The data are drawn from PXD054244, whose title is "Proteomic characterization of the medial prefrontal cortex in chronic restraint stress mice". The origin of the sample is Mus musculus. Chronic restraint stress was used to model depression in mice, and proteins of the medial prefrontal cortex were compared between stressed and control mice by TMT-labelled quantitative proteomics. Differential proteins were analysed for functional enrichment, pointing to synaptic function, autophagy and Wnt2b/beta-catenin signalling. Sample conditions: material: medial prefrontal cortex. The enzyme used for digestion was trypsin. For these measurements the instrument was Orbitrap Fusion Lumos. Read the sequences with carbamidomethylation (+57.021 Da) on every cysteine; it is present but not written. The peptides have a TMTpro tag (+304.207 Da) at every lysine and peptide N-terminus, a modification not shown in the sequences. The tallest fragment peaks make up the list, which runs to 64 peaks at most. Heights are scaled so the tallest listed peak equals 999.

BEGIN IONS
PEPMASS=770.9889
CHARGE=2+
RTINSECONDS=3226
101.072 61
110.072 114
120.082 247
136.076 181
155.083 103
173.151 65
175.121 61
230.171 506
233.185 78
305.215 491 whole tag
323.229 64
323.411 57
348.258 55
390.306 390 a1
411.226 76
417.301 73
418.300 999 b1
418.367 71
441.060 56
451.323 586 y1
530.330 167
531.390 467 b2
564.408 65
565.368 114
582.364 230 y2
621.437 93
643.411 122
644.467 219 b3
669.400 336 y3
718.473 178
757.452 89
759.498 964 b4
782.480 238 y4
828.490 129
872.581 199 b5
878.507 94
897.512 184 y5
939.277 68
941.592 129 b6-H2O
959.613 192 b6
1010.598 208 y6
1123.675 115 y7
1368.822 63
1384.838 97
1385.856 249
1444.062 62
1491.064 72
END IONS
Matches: {"LILDLSMK": 0.99}
Formula: C58[13C]14H127N11[15N]4O18S
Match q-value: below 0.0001
Protein: Spermine synthase (Sms, P97355)
Species: Mus musculus
Precursor neutral mass: 1539.963 Da
Order not fixed by the main ion series: none